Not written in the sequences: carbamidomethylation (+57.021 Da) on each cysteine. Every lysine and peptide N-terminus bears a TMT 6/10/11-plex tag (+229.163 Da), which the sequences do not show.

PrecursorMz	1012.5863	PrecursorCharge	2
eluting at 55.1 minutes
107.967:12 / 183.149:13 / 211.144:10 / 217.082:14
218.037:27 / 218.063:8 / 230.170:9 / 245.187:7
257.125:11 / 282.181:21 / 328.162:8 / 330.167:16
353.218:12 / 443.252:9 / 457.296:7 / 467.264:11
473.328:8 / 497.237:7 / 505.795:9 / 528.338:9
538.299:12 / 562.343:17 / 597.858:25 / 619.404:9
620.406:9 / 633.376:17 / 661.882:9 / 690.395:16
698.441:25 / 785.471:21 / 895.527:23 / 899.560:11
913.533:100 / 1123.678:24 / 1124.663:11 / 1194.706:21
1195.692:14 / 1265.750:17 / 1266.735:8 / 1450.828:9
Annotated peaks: 245.187: y2; 457.296: b2; 528.338: b3; 698.441: b5; 785.471: b6; 913.533: b7; 1123.678: b9; 1194.706: b10; 1265.750: b11; 1450.828: b14; 443.252: y4-H2O; 895.527: b7-H2O; 183.149: internal PL-CO; 211.144: internal PL; 217.082: internal SE; 257.125: internal QAG; 282.181: internal PLA; 330.167: internal ISE; 353.218: internal PLAA; 467.264: internal PLAAGG; 230.170: cleaved tag
Best candidate: VQAGLSQPLAAGGAISELL
Match probability: 99%
Mods: only the fixed ones
Theoretical neutral mass: 2023.1516 Da
Precursor error: +3.2 ppm
Matched intensity: 62%
Backbone bonds with an ion: 10 of 18
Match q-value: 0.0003
Protein: Retinoblastoma-binding protein 5 (Rbbp5, A6IC52)
Protein positions: 520-538

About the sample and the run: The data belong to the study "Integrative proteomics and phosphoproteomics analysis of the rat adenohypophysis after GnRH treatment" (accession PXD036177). Sample: Rattus norvegicus. Sample details: material: adenohypophysis; multiplexed conditions: negative control and GnRH (gonadorelin) treated. enzyme=trypsin. The peptide ions were fragmented by HCD; the mass spectrometer was Q Exactive HF.